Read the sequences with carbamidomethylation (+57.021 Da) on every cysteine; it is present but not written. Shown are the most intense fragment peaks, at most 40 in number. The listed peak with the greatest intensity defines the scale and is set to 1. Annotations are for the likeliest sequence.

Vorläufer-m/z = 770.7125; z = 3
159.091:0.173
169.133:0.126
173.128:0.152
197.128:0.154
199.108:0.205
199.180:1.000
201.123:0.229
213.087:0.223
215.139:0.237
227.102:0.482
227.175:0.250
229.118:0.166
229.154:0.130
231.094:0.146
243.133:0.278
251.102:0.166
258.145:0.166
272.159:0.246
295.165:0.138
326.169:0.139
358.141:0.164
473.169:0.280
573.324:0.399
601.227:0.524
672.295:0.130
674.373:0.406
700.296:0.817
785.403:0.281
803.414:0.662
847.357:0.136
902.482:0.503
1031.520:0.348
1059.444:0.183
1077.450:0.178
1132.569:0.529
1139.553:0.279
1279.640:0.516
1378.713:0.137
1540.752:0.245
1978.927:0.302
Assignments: nothing assigned
What it could be: no confident match
Observed mass: 2309.116 Da

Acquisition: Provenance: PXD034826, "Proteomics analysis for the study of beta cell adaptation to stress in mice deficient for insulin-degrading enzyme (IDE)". Sample: Mus musculus. The study asks how deficiency of insulin-degrading enzyme (IDE) affects protein homeostasis and the unfolded protein response in pancreatic beta cells. Islets from three IDE knockout and three wild-type non-obese diabetic (NOD) mice were compared by label-free proteomics, each sample injected three times. Sample conditions: strain: NOD; material: pancreatic islets. Cleaved with trypsin. The instrument used was timsTOF. Peaks come from MaxQuant's processed lists, in which most multiply charged fragments are given as 1+.